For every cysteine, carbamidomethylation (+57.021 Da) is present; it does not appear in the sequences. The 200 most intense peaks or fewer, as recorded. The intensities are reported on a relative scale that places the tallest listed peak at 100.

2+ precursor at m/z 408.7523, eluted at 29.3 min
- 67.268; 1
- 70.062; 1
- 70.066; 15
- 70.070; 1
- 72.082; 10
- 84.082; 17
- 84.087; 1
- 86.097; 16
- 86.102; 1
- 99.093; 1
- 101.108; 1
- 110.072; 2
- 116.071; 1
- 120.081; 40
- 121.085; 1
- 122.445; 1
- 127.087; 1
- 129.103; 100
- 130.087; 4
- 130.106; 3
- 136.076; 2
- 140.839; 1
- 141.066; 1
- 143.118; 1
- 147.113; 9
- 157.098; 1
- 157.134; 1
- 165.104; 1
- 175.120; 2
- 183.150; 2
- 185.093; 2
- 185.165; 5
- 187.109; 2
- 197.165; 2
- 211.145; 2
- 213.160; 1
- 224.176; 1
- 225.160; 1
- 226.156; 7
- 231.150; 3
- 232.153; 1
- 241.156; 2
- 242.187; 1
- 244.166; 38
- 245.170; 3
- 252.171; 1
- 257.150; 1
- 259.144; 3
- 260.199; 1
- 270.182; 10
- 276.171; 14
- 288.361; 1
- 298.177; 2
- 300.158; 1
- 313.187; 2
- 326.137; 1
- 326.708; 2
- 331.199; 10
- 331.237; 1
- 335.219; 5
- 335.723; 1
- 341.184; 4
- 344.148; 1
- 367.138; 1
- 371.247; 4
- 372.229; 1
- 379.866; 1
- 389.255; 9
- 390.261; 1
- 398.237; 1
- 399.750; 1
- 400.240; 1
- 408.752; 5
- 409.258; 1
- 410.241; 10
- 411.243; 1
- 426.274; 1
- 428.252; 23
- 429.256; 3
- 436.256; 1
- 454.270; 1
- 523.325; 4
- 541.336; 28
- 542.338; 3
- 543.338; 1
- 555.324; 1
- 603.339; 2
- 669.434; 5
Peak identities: y1 at 147.113 | y2 at 244.166 | y3 at 331.199 | y4 at 428.252 | y5 at 541.336 | y6 at 669.434 | y6^2+ at 335.219 | b2 at 276.171 | b3 at 389.255 | y1-H2O at 129.103 | y1-NH3 at 130.087 | y2-H2O at 226.156 | y3-H2O at 313.187 | y4-H2O at 410.241 | y5-H2O at 523.325 | y6-NH3^2+ at 326.708 | b2-NH3 at 259.144 | b3-H2O at 371.247 | b3-NH3 at 372.229 | prec-H2O^2+ at 399.750 | prec-NH3^2+ at 400.240 | prec^2+ at 408.752 | PS-CO internal at 157.098 | LP-CO internal at 183.150 | PS internal at 185.093 | LP internal at 211.145 | KL internal at 242.187 | LPS internal at 298.177 | KLPS internal at 426.274 | P immonium at 70.066 | K-NH3 immonium at 84.082 | L/I immonium at 86.097 | K immonium at 101.108 | F immonium at 120.081 | F immonium isotope at 121.085 | y1-H2O isotope at 130.106 | y2 isotope at 245.170 | y6^2+ isotope at 335.723 | b3 isotope at 390.261 | prec^2+ isotope at 409.258 | y4-H2O isotope at 411.243 | y4 isotope at 429.256 | y5 isotope at 542.338 | y5 2nd isotope at 543.338
Ranking:
1) FKLPSPK: confident, 99%
Modified residues: none; Calculated mass: 815.4905 Da; Precursor error: -0.6 ppm; Matched intensity: 84%; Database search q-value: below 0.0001; Taxon: Gibberella zeae; Observed mass: 815.490 Da

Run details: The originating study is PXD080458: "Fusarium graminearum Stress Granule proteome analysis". The sample under study is from Fusarium graminearum. Enzyme used for proteolysis: trypsin. The experiment used Q Exactive as its mass spectrometer.